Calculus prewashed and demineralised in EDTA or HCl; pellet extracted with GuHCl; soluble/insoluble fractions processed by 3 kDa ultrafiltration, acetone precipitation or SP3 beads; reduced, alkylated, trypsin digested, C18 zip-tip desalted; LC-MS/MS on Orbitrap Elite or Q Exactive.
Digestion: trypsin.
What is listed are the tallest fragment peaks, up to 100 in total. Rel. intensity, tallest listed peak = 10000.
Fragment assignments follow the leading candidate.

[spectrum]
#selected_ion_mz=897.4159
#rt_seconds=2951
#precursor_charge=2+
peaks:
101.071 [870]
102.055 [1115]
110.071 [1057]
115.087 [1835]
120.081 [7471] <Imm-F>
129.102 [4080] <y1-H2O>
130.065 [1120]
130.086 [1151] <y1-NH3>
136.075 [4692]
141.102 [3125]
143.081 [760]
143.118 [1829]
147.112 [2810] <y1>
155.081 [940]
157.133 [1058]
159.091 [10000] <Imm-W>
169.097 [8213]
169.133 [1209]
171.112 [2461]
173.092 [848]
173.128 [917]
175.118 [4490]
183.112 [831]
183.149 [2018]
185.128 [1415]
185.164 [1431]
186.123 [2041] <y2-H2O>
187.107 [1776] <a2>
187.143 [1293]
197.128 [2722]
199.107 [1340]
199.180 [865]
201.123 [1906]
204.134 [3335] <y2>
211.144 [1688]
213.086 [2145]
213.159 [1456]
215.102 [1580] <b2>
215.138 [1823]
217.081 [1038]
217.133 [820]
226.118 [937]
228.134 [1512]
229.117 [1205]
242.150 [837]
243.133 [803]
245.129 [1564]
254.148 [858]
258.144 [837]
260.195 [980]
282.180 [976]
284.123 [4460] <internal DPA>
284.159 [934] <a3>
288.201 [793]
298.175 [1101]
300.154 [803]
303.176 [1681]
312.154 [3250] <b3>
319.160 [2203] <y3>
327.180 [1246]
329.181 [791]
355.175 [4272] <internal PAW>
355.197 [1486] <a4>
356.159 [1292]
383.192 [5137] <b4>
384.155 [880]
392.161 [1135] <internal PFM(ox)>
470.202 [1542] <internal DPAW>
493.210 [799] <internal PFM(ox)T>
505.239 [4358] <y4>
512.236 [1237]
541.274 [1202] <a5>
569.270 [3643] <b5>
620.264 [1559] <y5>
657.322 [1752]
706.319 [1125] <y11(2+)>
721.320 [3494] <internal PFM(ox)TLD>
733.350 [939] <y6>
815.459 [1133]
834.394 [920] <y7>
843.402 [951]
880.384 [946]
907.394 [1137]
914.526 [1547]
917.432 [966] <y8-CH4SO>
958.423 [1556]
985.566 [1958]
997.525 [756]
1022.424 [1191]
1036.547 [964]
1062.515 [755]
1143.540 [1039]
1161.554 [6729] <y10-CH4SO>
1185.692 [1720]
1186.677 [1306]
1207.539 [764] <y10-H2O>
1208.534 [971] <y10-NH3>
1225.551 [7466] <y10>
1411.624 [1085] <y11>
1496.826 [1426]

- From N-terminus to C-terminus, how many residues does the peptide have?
  It has 15 residues.

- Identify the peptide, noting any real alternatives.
  VDPAWPFM(ox)TLDWDGK 0.99

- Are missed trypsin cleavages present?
  No, none.

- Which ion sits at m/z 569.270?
  mz=569.270; ion=b5; description=the first 5 residues (VDPAW), charge 1+

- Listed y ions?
  y1, y2, y3, y4, y5, y6, y7, y10 and y11.